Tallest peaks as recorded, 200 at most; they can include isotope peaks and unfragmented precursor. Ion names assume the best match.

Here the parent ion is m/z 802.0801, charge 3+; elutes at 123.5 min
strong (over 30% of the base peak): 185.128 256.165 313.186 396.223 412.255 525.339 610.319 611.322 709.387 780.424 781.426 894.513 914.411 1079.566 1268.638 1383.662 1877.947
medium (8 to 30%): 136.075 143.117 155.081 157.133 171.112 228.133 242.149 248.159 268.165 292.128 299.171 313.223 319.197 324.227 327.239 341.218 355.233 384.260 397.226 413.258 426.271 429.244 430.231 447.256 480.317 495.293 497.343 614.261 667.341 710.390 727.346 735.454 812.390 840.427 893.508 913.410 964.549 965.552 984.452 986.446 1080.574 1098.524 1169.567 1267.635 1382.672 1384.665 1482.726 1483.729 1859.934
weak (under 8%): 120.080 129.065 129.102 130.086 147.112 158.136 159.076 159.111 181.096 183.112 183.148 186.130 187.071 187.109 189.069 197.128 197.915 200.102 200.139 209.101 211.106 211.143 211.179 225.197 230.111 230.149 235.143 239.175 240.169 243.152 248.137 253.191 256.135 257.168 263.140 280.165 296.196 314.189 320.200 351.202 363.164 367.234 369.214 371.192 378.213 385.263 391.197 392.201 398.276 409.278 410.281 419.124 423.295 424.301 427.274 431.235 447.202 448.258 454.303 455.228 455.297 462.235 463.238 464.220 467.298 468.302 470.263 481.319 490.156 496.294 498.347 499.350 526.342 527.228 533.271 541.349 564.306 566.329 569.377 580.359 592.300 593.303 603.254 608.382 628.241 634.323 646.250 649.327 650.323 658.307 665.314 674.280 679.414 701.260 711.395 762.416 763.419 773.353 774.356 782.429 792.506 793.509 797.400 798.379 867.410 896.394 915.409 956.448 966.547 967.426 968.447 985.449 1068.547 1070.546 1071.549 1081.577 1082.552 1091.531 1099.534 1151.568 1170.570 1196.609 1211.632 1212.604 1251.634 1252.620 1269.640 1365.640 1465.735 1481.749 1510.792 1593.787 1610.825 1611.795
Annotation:
ion	m/z
y1 +K	147.112
y4 +GC(+57.02)Y	527.228
y5 +S	614.261
y6 +L	727.346
y7 +I	840.427
y10 +EQV	1196.609
y12 +SV	1382.672
b2 +AH	209.101
b6	665.314
b7 +F	812.390
b8(2+) +P	455.228
b13	1465.735
y1-18	129.102
y1-17	130.086
b10-18	1091.531
imm(F)	120.080
imm(Y)	136.075
Proposed sequence: AHIDLDFPISVEQVILSGC(+57.02)YK
ID confidence: 90%
Other candidates: nothing close
Formula: C109H170N26O33S
Calculated monoisotopic mass: 2403.2144 Da
Mass error: +1.7 ppm
Share of listed intensity explained: 6%
Backbone bonds with an ion: 12 of 20
Order not shown by the fragments: A1-H2, I3-D6, S10-V11, E12-Q13, G18-Y20
Probably co-isolated: AIAVGIPGIQVDGMDALAVYQATK, charge 3, m/z 801.10; its peaks: b2 185.128, y2 248.159, b3 256.165, y3 319.197, b4 355.233, b5 412.255, y4 447.256, b6 525.339, y5 610.319, b8 679.414, y6 709.387, y7 780.424, y8 893.508, y9 964.549, y10 1079.566, y12 1267.635

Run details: Sample source (organism): Staphylococcus aureus. Cleavage enzyme: trypsin. MS used: Orbitrap Fusion Lumos.